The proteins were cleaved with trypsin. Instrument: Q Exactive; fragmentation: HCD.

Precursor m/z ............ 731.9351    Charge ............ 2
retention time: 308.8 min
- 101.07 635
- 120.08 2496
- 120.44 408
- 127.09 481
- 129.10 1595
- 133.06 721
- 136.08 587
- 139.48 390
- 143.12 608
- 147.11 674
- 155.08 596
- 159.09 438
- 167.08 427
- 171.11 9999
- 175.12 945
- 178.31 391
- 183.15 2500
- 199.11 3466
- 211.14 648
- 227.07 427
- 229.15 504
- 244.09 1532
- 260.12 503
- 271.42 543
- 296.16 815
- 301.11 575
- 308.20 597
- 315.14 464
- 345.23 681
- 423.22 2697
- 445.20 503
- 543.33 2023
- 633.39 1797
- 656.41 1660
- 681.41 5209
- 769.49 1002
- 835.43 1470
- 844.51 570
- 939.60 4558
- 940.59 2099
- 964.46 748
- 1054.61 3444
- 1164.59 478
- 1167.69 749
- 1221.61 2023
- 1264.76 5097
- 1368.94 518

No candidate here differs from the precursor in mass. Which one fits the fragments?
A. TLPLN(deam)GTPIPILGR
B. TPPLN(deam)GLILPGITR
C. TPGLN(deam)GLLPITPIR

The answer is B.

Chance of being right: 98%
Peak assignments:
175.12 y1
543.33 y5
656.41 y6
769.49 y7
939.60 y9
1054.61 y10
1167.69 y11
1264.76 y12
681.41 y13++
199.11 b2
296.16 b3
171.11 a2
127.09 int(PG-CO)
155.08 int(PG)
183.15 int(PL-CO)
211.14 int(PL)
308.20 int(PPL)
423.22 int(PPLN(deam))